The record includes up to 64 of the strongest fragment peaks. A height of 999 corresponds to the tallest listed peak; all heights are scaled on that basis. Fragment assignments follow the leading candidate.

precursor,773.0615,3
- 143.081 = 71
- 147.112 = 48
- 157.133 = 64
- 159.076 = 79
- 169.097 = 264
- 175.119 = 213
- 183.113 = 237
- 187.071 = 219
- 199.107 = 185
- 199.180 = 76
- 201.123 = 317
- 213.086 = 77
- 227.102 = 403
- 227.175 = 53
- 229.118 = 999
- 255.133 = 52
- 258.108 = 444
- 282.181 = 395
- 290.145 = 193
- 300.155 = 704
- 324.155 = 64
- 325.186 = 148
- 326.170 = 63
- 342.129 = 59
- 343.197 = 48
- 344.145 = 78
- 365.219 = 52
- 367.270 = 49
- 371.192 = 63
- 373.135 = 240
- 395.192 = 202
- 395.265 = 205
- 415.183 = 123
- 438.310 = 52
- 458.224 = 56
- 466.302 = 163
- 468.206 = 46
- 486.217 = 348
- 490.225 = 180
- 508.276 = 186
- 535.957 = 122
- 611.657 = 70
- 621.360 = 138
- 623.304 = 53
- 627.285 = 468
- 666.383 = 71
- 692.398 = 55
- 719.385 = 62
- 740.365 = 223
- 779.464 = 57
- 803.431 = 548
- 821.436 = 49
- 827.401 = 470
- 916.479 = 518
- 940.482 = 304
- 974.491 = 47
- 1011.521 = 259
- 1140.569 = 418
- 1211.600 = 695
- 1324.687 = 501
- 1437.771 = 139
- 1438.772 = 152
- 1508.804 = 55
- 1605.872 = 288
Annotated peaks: 143.08 = int AA; 159.08 = int DA-CO; 169.10 = int PA; 175.12 = y1; 187.07 = int DA; 199.11 = int PE-CO; 199.18 = int LL-CO; 201.12 = a2; 213.09 = int DP; 227.10 = int PE; 227.18 = int LL; 229.12 = b2; 258.11 = int DAA; 282.18 = int PAL; 290.15 = y2; 300.16 = b3; 324.16 = int PEP; 342.13 = int DPE; 343.20 = a4; 371.19 = b4; 373.14 = int DAAD; 395.19 = int PEPA; 395.27 = int PALL; 458.22 = a5; 466.30 = int PALLA; 468.21 = b5-H2O; 486.22 = b5; 490.23 = y4; 508.28 = int PEPAL; 621.36 = int PEPALL; 627.29 = y5; 719.39 = y13++; 740.37 = y6; 803.43 = y15++; 827.40 = y7; 916.48 = y17++; 940.48 = y8; 1011.52 = y9; 1140.57 = y10; 1211.60 = y11; 1324.69 = y12; 1437.77 = y13; 1438.77 = y13 isotope; 1508.80 = y14
Match: LDAADPEPALLAEALSIHAEDR (99%)
Monoisotopic mass: 2316.1598 Da; Share of listed intensity explained: 87%; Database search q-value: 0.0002; Source protein: Methylthioribose-1-phosphate isomerase (mtnA, A0A2K8U951); Taxon: Candidatus Thiodictyon; Neutral mass: 2316.163 Da

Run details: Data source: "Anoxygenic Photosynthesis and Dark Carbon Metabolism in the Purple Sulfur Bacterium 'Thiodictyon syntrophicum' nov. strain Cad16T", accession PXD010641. Sample from Candidatus Thiodictyon syntrophicum str. Cad16. Sample conditions: strain: Cad16T; genome: GCA_002813775.1; material: cells from in situ dialysis bag culture; medium: autotrophic Pfennig's medium II; setting: Lake Cadagno chemocline, in situ. Protease: trypsin. Precursors were fragmented using HCD; instrument: Q Exactive.